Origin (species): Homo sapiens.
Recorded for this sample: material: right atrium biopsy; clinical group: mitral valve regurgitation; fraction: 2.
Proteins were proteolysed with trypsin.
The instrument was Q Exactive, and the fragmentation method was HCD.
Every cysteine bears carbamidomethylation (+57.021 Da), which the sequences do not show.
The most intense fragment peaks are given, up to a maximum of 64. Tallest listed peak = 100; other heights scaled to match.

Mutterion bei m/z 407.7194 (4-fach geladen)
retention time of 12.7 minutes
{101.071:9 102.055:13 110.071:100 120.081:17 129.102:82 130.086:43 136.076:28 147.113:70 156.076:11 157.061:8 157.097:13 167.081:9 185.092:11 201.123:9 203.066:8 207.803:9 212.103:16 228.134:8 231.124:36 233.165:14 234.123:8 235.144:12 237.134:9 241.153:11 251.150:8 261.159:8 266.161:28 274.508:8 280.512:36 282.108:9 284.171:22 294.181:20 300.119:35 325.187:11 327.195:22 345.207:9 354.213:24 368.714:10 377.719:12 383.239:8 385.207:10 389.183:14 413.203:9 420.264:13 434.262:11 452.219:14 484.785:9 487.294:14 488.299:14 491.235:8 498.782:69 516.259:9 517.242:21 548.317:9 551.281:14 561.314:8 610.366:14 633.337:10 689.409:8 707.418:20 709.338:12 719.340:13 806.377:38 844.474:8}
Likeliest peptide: PSDLNEKHPNLVHK (confidence 99%)
Calculated monoisotopic mass: 1626.8478 Da
Intensity explained: 47%
Cleavages seen: 9 of 13
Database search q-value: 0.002
Taxon: Homo sapiens
Neutral mass: 1626.848 Da
Specificity: one end was not made by the enzyme
Order taken from the database: P1-S2, N5-K7, N10-L11
Marked peaks:
E immonium 102.055
H immonium 110.071
y1-H2O 129.102
y1-NH3 130.086
y1 147.113
a2 157.097
b2-H2O 167.081
b2 185.092
y2-H2O 266.161
b3-H2O 282.108
y2 284.171
b3 300.119
internal-PNL 325.187
y6++ 354.213
y3 383.239
a4 385.207
b4 413.203
b8-H2O++ 452.219
internal-PNLVH 561.314
y5 610.366
y6 707.418
y7 844.474